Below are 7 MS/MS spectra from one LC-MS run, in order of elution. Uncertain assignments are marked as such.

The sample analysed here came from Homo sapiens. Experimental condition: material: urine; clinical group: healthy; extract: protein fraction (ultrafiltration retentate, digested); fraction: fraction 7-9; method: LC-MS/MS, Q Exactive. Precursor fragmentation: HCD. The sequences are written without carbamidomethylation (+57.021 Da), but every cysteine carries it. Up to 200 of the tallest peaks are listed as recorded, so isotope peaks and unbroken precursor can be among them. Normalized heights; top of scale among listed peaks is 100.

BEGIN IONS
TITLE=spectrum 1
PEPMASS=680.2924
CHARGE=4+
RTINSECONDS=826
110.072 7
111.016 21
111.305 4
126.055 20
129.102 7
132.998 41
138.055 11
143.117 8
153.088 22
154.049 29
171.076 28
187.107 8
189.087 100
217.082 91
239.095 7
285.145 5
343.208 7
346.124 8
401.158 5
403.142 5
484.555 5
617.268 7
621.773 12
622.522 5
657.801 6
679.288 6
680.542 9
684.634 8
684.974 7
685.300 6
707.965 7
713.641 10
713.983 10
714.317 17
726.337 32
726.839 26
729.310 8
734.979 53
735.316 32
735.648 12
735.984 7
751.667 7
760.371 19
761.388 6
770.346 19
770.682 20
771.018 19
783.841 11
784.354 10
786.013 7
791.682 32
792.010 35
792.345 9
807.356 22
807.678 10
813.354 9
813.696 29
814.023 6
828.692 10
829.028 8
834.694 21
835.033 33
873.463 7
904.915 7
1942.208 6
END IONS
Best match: SEEGLSCM(ox)NKDHGCSHICKEAPR - 99%
Mass error: -0.3 ppm | Cleavages seen: 11 of 22 | Precursor neutral mass: 2717.140 Da
Explained peaks:
343.208,y3
760.371,y6
873.463,y7
657.801,y11^2
726.337,y12^2
484.555,y12^3
783.841,y13^2
904.915,y15^2
734.979,y18^3
791.682,y20^3
834.694,y21^3
217.082,b2
346.124,b3
403.142,b4
189.087,a2
110.072,immonium H
726.839,y12^2 M+1
735.316,y18^3 M+1
735.648,y18^3 M+2
735.984,y18^3 M+3
792.010,y20^3 M+1
792.345,y20^3 M+2
835.033,y21^3 M+1

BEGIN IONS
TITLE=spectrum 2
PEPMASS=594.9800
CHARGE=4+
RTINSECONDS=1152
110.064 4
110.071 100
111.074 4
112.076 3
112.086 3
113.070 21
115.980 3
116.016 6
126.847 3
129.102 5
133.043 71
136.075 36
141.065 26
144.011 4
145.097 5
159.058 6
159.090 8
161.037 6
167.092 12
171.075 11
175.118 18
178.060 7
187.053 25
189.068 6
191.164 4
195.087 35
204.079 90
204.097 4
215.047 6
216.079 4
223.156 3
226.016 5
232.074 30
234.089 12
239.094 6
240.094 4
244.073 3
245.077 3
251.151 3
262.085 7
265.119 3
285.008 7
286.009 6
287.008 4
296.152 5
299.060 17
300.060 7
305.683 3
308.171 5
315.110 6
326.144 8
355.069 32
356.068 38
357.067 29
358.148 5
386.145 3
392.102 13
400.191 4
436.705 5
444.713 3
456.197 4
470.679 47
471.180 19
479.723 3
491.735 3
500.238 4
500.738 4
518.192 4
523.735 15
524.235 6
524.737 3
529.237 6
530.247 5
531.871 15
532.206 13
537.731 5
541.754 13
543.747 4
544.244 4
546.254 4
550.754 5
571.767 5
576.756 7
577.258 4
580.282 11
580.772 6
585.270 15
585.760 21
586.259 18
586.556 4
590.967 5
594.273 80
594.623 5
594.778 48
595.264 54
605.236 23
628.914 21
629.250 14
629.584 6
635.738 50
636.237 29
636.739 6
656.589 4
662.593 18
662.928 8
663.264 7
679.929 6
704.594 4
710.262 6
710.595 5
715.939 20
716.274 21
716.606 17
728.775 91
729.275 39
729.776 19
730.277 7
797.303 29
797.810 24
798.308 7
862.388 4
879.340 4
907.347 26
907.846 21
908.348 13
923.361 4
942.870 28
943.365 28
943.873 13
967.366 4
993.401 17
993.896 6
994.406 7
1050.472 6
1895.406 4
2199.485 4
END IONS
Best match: CACTAGYHWSQDCECCRR - 90%
Mass error: +8.3 ppm | Cleavages seen: 10 of 17 | Precursor neutral mass: 2375.891 Da
Explained peaks:
175.118,y1
326.144,y4^2
470.679,y6^2
635.738,y9^2
728.775,y10^2
797.303,y11^2
531.871,y11^3
907.347,y13^2
605.236,y13^3
942.870,y14^2
628.914,y14^3
993.401,y15^2
662.593,y15^3
715.939,y16^3
232.074,b2
392.102,b3
710.262,b12-18^2
133.043,a1
204.079,a2
234.089,internal CT-28
244.073,internal CT-18
262.085,internal CT
358.148,internal GYH
110.071,immonium H
112.086,immonium R-17
136.075,immonium Y
159.090,immonium W
111.074,immonium H M+1
471.180,y6^2 M+1
532.206,y11^3 M+1
629.250,y14^3 M+1
629.584,y14^3 M+2
636.237,y9^2 M+1
636.739,y9^2 M+2
662.928,y15^3 M+1
663.264,y15^3 M+2
716.274,y16^3 M+1
716.606,y16^3 M+2
729.275,y10^2 M+1
729.776,y10^2 M+2
730.277,y10^2 M+3
797.810,y11^2 M+1
798.308,y11^2 M+2
907.846,y13^2 M+1
908.348,y13^2 M+2
943.365,y14^2 M+1
943.873,y14^2 M+2
993.896,y15^2 M+1

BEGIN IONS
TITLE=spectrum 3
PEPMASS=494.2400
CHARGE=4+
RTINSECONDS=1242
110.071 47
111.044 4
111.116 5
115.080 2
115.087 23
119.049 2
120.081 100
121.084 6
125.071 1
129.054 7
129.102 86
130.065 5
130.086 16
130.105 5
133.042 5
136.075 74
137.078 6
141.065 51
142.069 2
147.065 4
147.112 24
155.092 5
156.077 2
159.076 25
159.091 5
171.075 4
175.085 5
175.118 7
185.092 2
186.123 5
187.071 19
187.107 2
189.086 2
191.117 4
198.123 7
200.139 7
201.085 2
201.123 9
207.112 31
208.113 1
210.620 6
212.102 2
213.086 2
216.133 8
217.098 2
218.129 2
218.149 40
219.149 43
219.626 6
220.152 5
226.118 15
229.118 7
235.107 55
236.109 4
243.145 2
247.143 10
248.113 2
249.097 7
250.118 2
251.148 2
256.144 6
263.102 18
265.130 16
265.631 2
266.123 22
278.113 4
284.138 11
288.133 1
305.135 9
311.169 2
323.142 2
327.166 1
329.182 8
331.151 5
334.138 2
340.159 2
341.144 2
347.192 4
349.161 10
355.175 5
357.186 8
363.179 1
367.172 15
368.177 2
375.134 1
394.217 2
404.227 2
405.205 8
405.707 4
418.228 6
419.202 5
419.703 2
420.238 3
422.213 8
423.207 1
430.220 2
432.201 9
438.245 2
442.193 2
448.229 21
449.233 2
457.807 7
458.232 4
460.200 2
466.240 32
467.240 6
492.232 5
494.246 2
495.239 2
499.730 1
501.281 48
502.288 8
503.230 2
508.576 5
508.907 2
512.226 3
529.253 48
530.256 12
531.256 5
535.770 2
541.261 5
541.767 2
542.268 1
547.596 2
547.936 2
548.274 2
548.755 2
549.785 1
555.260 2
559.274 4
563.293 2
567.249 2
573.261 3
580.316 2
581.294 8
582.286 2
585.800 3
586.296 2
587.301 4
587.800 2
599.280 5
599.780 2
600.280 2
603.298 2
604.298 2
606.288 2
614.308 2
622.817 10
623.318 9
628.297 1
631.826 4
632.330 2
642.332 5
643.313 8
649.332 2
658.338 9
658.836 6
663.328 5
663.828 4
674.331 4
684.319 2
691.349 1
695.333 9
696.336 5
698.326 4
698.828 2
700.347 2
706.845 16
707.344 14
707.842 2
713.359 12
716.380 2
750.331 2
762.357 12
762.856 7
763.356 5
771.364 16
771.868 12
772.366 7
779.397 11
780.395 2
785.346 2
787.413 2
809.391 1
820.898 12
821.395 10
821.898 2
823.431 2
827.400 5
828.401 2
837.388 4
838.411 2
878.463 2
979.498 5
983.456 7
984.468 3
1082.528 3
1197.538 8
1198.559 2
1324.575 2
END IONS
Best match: ADFVESKDVCKNYAEAK - 99%
Mass error: +5.5 ppm | Cleavages seen: 15 of 16 | Precursor neutral mass: 1972.931 Da
Explained peaks:
147.112,y1
218.149,y2
347.192,y3
418.228,y4
581.294,y5
695.333,y6
823.431,y7
983.456,y8
492.232,y8^2
1082.528,y9
599.280,y10^2
663.328,y11^2
706.845,y12^2
771.364,y13^2
820.898,y14^2
547.596,y14^3
187.071,b2
334.138,b3
129.102,y1-18
130.086,y1-17
200.139,y2-18
201.123,y2-17
329.182,y3-18
698.326,y12-17^2
762.357,y13-18^2
567.249,b10-18^2
159.076,a2
375.134,internal DVC
460.200,internal ESKD
503.230,internal KDVC
120.081,immonium F
133.042,immonium C(cam)
136.075,immonium Y
121.084,immonium F M+1
130.105,y1-18 M+1
137.078,immonium Y M+1
547.936,y14^3 M+1
548.274,y14^3 M+2
599.780,y10^2 M+1
600.280,y10^2 M+2
663.828,y11^2 M+1
696.336,y6 M+1
698.828,y12-17^2 M+1
707.344,y12^2 M+1
707.842,y12^2 M+2
762.856,y13-18^2 M+1
763.356,y13-18^2 M+2
771.868,y13^2 M+1
772.366,y13^2 M+2
821.395,y14^2 M+1
821.898,y14^2 M+2
984.468,y8 M+1

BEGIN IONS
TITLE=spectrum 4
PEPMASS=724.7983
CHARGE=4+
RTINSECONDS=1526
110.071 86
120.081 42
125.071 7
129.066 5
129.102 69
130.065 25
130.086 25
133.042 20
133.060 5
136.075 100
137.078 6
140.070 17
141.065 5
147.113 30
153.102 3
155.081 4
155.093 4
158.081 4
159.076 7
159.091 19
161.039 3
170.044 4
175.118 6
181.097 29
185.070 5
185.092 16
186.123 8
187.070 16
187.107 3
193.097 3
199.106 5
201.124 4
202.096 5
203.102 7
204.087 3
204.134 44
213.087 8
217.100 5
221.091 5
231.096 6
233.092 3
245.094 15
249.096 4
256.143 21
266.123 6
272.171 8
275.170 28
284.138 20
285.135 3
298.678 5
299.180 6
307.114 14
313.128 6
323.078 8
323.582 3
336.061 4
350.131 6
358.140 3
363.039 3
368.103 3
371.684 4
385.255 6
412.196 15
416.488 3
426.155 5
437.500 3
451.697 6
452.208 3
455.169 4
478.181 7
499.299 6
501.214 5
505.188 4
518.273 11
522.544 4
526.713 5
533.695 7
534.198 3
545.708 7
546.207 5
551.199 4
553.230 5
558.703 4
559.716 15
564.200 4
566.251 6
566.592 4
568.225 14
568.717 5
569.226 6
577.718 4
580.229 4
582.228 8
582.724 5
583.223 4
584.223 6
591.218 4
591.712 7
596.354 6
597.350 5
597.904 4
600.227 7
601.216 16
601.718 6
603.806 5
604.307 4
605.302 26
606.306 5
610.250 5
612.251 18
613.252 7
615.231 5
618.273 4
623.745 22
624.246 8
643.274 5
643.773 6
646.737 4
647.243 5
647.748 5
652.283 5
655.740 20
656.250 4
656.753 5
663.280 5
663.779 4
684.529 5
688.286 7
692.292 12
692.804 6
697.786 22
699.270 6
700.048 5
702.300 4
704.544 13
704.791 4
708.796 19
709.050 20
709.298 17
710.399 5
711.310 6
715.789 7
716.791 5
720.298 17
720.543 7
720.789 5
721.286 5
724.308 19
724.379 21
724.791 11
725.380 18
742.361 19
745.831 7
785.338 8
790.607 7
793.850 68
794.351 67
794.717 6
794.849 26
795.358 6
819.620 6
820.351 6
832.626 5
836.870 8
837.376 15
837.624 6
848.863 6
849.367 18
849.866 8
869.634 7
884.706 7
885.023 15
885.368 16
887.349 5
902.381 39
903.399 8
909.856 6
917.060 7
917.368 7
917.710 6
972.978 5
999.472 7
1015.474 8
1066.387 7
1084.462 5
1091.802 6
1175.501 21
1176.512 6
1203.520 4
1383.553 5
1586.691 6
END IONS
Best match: M(ox)PGCQHGTCHQPWQCICHSGWAGK - 99%
Mass error: -1.0 ppm | Cleavages seen: 14 of 23 | Precursor neutral mass: 2895.164 Da
Explained peaks:
147.113,y1
204.134,y2
275.170,y3
518.273,y5
605.302,y6
742.361,y7
371.684,y7^2
902.381,y8
451.697,y8^2
1015.474,y9
1175.501,y10
652.283,y11^2
1586.691,y13
793.850,y13^2
884.706,y22^3
663.779,y22^4
917.060,y23^3
245.094,b2
591.712,b10^2
655.740,b11^2
437.500,b11^3
917.368,b23^3
129.102,y1-18
130.086,y1-17
186.123,y2-18
187.107,y2-17
885.368,y8-17
643.274,y11-18^2
643.773,y11-17^2
785.338,y13-17^2
848.863,y14-18^2
849.367,y14-17^2
181.097,b2-64
646.737,b11-18^2
217.100,a2
708.796,precursor-64^4
720.298,precursor-18^4
720.543,precursor-17^4
412.196,internal QPW
426.155,internal CQH
580.229,internal PGCQH
110.071,immonium H
133.042,immonium C(cam)
159.091,immonium W
606.306,y6 M+1
647.243,b11-18^2 M+1
647.748,b11-18^2 M+2
709.050,precursor-64^4 M+1
709.298,precursor-64^4 M+2
720.789,precursor-17^4 M+1
794.351,y13^2 M+1
794.849,y13^2 M+2
849.866,y14-17^2 M+1
917.710,b23^3 M+1
1176.512,y10 M+1

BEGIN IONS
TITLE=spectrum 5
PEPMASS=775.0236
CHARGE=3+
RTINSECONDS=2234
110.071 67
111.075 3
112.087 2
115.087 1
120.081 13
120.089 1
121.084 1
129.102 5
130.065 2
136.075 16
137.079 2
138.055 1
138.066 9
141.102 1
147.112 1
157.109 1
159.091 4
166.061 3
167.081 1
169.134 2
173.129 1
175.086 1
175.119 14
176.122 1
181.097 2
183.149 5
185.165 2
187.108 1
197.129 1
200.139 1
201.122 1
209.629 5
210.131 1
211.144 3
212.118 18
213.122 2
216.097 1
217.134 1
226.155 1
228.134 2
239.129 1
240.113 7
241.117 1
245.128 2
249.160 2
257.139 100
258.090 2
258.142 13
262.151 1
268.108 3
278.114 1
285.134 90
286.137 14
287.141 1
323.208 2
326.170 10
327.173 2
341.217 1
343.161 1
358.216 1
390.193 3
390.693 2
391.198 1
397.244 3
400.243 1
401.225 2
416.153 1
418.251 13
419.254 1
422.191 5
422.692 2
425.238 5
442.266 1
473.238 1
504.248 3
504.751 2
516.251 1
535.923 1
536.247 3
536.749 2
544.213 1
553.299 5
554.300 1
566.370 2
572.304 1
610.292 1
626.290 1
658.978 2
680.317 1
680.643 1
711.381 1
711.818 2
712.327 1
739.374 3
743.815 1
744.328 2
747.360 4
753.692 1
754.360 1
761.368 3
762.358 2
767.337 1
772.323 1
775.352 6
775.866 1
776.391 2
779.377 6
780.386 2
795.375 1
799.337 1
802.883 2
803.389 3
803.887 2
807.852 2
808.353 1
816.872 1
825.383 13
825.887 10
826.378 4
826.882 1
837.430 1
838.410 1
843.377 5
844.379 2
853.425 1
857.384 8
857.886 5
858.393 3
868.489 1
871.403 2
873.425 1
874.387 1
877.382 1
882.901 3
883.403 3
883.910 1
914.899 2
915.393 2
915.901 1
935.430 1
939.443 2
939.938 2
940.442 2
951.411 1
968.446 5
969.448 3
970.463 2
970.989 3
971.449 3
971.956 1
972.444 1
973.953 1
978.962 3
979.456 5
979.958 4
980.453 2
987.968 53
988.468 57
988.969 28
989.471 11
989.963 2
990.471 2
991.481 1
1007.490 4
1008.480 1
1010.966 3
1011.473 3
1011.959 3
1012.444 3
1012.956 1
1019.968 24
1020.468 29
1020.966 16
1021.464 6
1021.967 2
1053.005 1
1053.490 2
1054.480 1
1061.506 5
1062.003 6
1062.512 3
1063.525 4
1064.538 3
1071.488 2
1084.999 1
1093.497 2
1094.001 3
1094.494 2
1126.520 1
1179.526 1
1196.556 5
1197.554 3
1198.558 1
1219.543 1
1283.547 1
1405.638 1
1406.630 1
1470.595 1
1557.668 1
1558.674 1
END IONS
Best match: HFPLDVQWNDLDYM(ox)DSRR - 99%
Mass error: +0.1 ppm | Cleavages seen: 12 of 17 | Precursor neutral mass: 2322.049 Da
Explained peaks:
175.119,y1
418.251,y3
209.629,y3^2
680.317,y5
843.377,y6
422.191,y6^2
1071.488,y8
536.247,y8^2
743.815,y11^2
807.852,y12^2
857.384,y13^2
914.899,y14^2
971.449,y15^2
1019.968,y16^2
1093.497,y17^2
285.134,b2
610.292,b5
837.430,b7
157.109,y1-18
400.243,y3-18
401.225,y3-17
516.251,y4-17
779.377,y6-64
390.193,y6-64^2
1007.490,y8-64
504.248,y8-64^2
711.818,y11-64^2
799.337,y12-17^2
825.383,y13-64^2
882.901,y14-64^2
939.443,y15-64^2
987.968,y16-64^2
1010.966,y16-18^2
1061.506,y17-64^2
257.139,a2
753.692,precursor-64^3
183.149,internal PL-28
200.139,internal VQ-28
211.144,internal PL
217.134,internal FP-28
228.134,internal VQ
245.128,internal FP
326.170,internal PLD
343.161,internal DVQ
416.153,internal WND
425.238,internal PLDV
473.238,internal FPLD
544.213,internal QWND
553.299,internal PLDVQ
739.374,internal PLDVQW
110.071,immonium H
112.087,immonium R-17
120.081,immonium F
136.075,immonium Y
159.091,immonium W
111.075,immonium H M+1
121.084,immonium F M+1
137.079,immonium Y M+1
176.122,y1 M+1
210.131,y3^2 M+1
258.142,a2 M+1
286.137,b2 M+1
287.141,b2 M+2
327.173,internal PLD M+1
390.693,y6-64^2 M+1
391.198,y6-64^2 M+2
419.254,y3 M+1
422.692,y6^2 M+1
504.751,y8-64^2 M+1
536.749,y8^2 M+1
554.300,internal PLDVQ M+1
780.386,y6-64 M+1
808.353,y12^2 M+1
825.887,y13-64^2 M+1
844.379,y6 M+1
857.886,y13^2 M+1
858.393,y13^2 M+2
883.403,y14-64^2 M+1
883.910,y14-64^2 M+2
939.938,y15-64^2 M+1
940.442,y15-64^2 M+2
971.956,y15^2 M+1
988.468,y16-64^2 M+1
988.969,y16-64^2 M+2
989.471,y16-64^2 M+3
1011.473,y16-18^2 M+1
1020.468,y16^2 M+1
1020.966,y16^2 M+2
1021.464,y16^2 M+3
1062.003,y17-64^2 M+1
1062.512,y17-64^2 M+2
1094.001,y17^2 M+1
1094.494,y17^2 M+2

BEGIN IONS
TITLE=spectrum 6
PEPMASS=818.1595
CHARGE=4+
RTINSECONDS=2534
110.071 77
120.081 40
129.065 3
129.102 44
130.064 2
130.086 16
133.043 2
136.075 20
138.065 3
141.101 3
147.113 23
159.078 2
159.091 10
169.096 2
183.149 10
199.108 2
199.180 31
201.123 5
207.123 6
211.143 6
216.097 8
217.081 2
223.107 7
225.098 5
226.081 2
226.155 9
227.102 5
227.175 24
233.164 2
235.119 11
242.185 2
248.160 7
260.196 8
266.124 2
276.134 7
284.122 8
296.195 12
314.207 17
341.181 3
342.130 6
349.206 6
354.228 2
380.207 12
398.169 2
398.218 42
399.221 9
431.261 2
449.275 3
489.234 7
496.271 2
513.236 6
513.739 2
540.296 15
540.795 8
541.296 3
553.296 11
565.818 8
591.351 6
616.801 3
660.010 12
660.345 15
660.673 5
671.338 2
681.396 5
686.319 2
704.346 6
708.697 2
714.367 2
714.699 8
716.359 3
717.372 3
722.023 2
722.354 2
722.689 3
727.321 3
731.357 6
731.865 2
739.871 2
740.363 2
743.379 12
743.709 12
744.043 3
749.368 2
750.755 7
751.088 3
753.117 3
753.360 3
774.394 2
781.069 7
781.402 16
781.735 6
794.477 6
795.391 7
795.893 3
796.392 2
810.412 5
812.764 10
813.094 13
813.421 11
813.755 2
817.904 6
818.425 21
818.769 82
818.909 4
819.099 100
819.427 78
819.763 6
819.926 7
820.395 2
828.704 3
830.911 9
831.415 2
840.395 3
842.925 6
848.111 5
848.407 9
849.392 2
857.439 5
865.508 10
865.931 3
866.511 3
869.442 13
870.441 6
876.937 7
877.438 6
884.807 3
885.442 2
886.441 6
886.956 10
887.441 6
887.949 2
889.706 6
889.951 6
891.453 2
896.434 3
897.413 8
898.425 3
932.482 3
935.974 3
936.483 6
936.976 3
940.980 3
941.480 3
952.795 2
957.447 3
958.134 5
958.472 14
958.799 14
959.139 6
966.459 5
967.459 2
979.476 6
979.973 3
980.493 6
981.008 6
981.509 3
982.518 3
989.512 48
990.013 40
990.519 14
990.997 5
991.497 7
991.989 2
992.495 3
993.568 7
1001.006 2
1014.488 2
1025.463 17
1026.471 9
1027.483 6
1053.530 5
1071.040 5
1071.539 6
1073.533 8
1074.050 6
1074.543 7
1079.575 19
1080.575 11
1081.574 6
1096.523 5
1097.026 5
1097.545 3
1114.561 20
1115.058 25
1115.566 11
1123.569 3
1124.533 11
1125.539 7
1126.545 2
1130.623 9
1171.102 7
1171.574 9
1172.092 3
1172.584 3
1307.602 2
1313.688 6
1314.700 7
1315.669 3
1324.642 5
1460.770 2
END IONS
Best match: LFHPEDTGQVFQVSHSFPHPLYDMSLLK - 99%
Mass error: +2.2 ppm | Cleavages seen: 17 of 27 | Precursor neutral mass: 3268.609 Da
Explained peaks:
147.113,y1
260.196,y2
591.351,y5
869.442,y7
982.518,y8
1079.575,y9
540.296,y9^2
1313.688,y11
774.394,y13^2
842.925,y14^2
886.441,y15^2
935.974,y16^2
1073.533,y18^2
958.134,y25^3
753.117,y26^4
398.218,b3
840.395,b7
897.413,b8
1025.463,b9
513.236,b9^2
1124.533,b10
129.102,y1-18
130.086,y1-17
242.185,y2-18
990.997,y17-18^2
991.497,y17-17^2
1114.561,y19-17^2
380.207,b3-18
233.164,a2
296.195,internal SLL-18
314.207,internal SLL
342.130,internal PED
489.234,internal PLYD
110.071,immonium H
120.081,immonium F
136.075,immonium Y
399.221,b3 M+1
513.739,b9^2 M+1
540.795,y9^2 M+1
541.296,y9^2 M+2
870.441,y7 M+1
936.483,y16^2 M+1
936.976,y16^2 M+2
958.472,y25^3 M+1
958.799,y25^3 M+2
959.139,y25^3 M+3
1026.471,b9 M+1
1027.483,b9 M+2
1080.575,y9 M+1
1081.574,y9 M+2
1115.058,y19-17^2 M+1
1115.566,y19-17^2 M+2
1125.539,b10 M+1
1126.545,b10 M+2
1314.700,y11 M+1

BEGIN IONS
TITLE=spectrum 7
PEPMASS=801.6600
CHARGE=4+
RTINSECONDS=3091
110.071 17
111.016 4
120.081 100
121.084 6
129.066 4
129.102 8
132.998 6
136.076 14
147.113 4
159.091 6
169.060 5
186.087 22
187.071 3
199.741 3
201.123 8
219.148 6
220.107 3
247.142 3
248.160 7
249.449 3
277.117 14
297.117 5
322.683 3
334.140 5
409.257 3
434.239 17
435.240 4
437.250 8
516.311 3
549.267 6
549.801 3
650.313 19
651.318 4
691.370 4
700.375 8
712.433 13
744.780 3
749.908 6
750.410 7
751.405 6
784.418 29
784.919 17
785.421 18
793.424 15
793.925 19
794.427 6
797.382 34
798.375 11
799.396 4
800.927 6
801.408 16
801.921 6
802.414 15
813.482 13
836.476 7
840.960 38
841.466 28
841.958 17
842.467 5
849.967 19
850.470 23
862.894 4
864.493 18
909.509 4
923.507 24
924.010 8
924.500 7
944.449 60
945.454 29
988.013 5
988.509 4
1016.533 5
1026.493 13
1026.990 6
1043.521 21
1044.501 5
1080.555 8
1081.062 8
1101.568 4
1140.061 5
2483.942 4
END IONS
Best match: TVVHGGSLIPHPFGVSLFEGQVFFTDWTK picked at isotope +1 - 60% / TVVHGGSLIPHPFGVSLFEGQ(deam)VFFTDWTK - 30%
Deamidation and a 13C precursor both add about 1 Da.
Precursor neutral mass: 3202.611 Da (M+1 peak)
Explained peaks for the leading candidate:
147.113,y1
248.160,y2
434.239,y3
549.267,y4
650.313,y5
797.382,y6
944.449,y7
1043.521,y8
201.123,b2
437.250,b4
864.493,b9
549.801,b11^2
700.375,b14^2
749.908,b15^2
793.424,b16^2
849.967,b17^2
923.507,b18^2
988.013,b19^2
1016.533,b20^2
1080.555,b21^2
129.102,y1-18
1026.493,y8-17
1044.501,y18-17^2
691.370,b14-18^2
784.418,b16-18^2
840.960,b17-18^2
409.257,a4
801.408,precursor^4
169.060,internal EG-18
186.087,internal GQ
187.071,internal EG
219.148,internal VF-28
247.142,internal VF
277.117,internal FE
334.140,internal FEG
110.071,immonium H
120.081,immonium F
159.091,immonium W
121.084,immonium F M+1
435.240,y3 M+1
651.318,y5 M+1
750.410,b15^2 M+1
784.919,b16-18^2 M+1
785.421,b16-18^2 M+2
793.925,b16^2 M+1
794.427,b16^2 M+2
841.466,b17-18^2 M+1
850.470,b17^2 M+1
924.010,b18^2 M+1
945.454,y7 M+1
988.509,b19^2 M+1
1081.062,b21^2 M+1